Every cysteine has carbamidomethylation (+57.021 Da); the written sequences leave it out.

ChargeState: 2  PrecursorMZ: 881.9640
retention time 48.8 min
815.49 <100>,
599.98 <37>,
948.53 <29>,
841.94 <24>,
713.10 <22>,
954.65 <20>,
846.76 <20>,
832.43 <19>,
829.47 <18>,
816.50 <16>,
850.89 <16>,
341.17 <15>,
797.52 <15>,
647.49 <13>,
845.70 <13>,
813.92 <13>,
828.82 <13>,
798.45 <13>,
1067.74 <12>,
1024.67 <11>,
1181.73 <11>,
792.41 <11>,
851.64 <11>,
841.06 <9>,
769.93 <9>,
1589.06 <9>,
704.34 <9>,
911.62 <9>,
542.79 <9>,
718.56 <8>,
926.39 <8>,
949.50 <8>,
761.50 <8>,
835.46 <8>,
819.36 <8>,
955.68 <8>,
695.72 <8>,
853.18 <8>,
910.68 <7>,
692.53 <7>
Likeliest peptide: [Gln->pyro-Glu]-QLNPENIRPAGTGGLSR
Probability correct: 0.99
Molecular formula: C74H123N25O25
Calculated mass: 1761.9122 Da
Explained intensity: 55%
Protein: ATP-dependent RNA helicase DHX30 (Dhx30, Q5BJS0)
Order not shown by the fragments: Q1-L2, P4-E5, G11-S16
Matched peaks: 542.79: y11++ | 599.98: y12++ | 647.49: y7 | 713.10: y14++ | 718.56: y8 | 769.93: y15++ | 792.41: b7 | 797.52: y9-H2O | 815.49: y9 | 816.50: y9 isotope | 948.53: b8 | 949.50: b8 isotope | 954.65: y10-NH3 | 955.68: y10-NH3 isotope | 1067.74: y11-NH3 | 1181.73: y12-NH3 | 1589.06: b16

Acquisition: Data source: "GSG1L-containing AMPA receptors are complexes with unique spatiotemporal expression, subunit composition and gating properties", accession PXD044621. Taxon: Rattus norvegicus. Sample details: material: brain membranes; extract: affinity purified protein complexes, in-gel tryptic digest. The protease used was trypsin. The instrument was LTQ Orbitrap Elite. Low-resolution MS/MS; allow 0.5 m/z on fragment masses.